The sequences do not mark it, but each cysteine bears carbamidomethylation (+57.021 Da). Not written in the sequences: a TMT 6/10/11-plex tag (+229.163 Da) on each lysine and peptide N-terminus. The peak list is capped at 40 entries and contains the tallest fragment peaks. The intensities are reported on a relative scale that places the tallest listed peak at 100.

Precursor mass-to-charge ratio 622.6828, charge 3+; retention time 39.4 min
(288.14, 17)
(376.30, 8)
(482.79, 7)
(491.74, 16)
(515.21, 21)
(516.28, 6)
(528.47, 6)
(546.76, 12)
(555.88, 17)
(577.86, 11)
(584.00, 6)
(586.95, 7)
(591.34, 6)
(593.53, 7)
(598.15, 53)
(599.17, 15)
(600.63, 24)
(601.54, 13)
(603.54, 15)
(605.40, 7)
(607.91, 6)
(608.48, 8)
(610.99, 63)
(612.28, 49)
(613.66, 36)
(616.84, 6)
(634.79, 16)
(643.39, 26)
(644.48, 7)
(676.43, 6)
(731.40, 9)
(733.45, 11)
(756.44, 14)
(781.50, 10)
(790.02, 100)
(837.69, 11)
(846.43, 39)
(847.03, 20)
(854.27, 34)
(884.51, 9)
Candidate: AEPAPTGEQLQNILR
Assignment confidence: 90%
Next best: none
Elemental formula: C78[13C]4H137N22[15N]O26; Theoretical neutral mass: 1865.0210 Da; Backbone bonds with an ion: 8 of 14; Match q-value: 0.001; Protein match: Putative NAD(P)H nitroreductase YdjA (ydjA, P0ACY2); Protein positions: 17-31; Protein's organism: Escherichia coli; Precursor neutral mass: 1865.027 Da; Stretches of unproven order: A1-A4, P5-E8
Fragment assignments:
(288.14, 17) "y(2)"
(376.30, 8) "unknown"
(482.79, 7) "b(8)-H2O^2+"
(491.74, 16) "b(8)^2+"
(515.21, 21) "y(4)"
(516.28, 6) "y(4) 13C"
(528.47, 6) "unknown"
(546.76, 12) "b(9)-H2O^2+"
(555.88, 17) "b(9)^2+"
(577.86, 11) "unknown"
(584.00, 6) "unknown"
(586.95, 7) "unknown"
(591.34, 6) "unknown"
(593.53, 7) "unknown"
(598.15, 53) "unknown"
(599.17, 15) "unknown"
(600.63, 24) "unknown"
(601.54, 13) "unknown"
(603.54, 15) "unknown"
(605.40, 7) "unknown"
(607.91, 6) "unknown"
(608.48, 8) "unknown"
(610.99, 63) "unknown"
(612.28, 49) "b(10)^2+"
(613.66, 36) "unknown"
(616.84, 6) "p-H2O^3+"
(634.79, 16) "y(11)^2+"
(643.39, 26) "y(5)"
(644.48, 7) "y(5) 13C"
(676.43, 6) "b(11)^2+"
(731.40, 9) "unknown"
(733.45, 11) "b(12)^2+"
(756.44, 14) "y(6)"
(781.50, 10) "unknown"
(790.02, 100) "b(13)^2+"
(837.69, 11) "unknown"
(846.43, 39) "b(14)^2+"
(847.03, 20) "unknown"
(854.27, 34) "unknown"
(884.51, 9) "y(7)"

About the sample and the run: Sampled organism(s): Escherichia coli. DH5-alpha E. coli grown in LB, lysed, trypsin-digested, TMT-labelled and multiplexed with varying carrier proteome and BSA; analysed on Orbitrap Fusion by data-dependent MS2 or SPS-MS3 with real-time search. Conditions of this sample: strain: DH5-alpha; material: cell lysate digest; medium: LB broth. The protein sample was treated with trypsin for digestion. For these measurements the instrument was Orbitrap Fusion and fragmentation was done by CID. Expect fragment mass errors of up to 0.5 m/z.